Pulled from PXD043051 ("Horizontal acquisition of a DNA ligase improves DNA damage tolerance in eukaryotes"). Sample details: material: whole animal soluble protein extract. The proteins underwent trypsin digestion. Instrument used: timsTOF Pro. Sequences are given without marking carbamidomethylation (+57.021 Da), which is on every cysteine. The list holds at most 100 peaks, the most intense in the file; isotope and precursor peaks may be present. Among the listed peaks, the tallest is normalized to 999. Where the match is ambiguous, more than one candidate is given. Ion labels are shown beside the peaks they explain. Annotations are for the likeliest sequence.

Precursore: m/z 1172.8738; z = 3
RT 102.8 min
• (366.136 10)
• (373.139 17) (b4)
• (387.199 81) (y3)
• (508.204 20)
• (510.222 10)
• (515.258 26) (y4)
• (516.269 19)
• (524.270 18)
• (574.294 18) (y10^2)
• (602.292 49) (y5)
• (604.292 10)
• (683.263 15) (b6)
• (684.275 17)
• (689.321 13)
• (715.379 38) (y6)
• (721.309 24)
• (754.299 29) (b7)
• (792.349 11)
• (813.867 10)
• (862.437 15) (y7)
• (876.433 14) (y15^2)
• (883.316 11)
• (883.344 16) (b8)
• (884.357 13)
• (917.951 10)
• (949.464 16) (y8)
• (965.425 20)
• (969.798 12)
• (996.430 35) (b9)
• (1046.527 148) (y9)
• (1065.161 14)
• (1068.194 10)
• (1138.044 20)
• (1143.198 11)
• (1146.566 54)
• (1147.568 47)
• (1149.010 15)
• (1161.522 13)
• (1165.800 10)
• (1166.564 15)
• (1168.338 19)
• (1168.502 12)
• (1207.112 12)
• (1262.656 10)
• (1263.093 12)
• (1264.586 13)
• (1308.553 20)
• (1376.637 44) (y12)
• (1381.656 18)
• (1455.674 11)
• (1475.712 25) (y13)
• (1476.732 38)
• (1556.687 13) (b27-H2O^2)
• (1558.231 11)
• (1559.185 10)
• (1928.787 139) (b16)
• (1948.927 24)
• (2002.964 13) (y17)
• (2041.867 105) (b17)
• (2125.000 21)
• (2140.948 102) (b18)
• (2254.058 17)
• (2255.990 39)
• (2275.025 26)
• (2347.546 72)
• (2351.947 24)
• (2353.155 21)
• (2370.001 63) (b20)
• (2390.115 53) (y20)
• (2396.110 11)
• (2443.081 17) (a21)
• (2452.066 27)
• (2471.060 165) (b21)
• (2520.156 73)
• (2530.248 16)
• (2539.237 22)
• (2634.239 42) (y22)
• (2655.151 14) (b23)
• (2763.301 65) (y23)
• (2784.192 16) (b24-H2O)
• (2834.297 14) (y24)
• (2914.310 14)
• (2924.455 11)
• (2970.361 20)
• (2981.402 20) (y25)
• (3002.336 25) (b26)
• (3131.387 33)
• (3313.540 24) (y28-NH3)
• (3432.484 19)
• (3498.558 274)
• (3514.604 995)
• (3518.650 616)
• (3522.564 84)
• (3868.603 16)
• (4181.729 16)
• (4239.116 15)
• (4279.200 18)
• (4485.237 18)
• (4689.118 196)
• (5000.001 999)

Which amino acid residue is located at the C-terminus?
It is arginine (R).

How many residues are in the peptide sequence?
30 residues long.

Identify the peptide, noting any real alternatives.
{"DAADYFAEIMNCLHNYIVNDTPSFLSQPDR": 0.99}